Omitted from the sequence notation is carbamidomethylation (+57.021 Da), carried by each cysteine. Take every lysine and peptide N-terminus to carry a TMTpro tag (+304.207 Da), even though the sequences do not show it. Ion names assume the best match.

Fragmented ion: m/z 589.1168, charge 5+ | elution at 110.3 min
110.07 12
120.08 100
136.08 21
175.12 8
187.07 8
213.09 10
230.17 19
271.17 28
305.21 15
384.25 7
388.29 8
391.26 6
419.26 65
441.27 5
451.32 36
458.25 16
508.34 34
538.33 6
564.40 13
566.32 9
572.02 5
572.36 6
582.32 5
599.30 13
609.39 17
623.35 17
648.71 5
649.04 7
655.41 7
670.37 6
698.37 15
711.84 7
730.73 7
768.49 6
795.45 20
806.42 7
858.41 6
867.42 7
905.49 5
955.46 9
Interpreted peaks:
  451.32 y1+ +K
  508.34 y2+ +G
  655.41 y3+ +F
  768.49 y4+ +L
  572.02 y9+++
  648.71 y11+++ +DD
  730.73 y13+++ +DM
  419.26 b1+ +N
  566.32 b2+ +F
  623.35 b3+ +G
  867.42 b5+ +ED
  391.26 a1+
  538.33 a2+
  187.07 int. GE
  120.08 imm. F
  305.21 whole tag
  572.36 y9+++ isotope
  649.04 y11+++ isotope
Leading candidate: NFGEDMDDERLKDLFGK, probability 99%
Modified residues: only the fixed ones
Formula: C111[13C]21H208N26[15N]6O40S
Calculated mass: 2940.5473 Da
Matched intensity: 57%
Cleavages seen: 11 of 16
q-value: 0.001
Residues whose order the peaks leave open: E9-D13

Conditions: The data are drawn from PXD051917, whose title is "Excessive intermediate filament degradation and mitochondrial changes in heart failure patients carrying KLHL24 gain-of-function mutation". The sample material stems from Homo sapiens. The sample was digested using trypsin. Spectra were recorded on Orbitrap Exploris 480 using HCD fragmentation.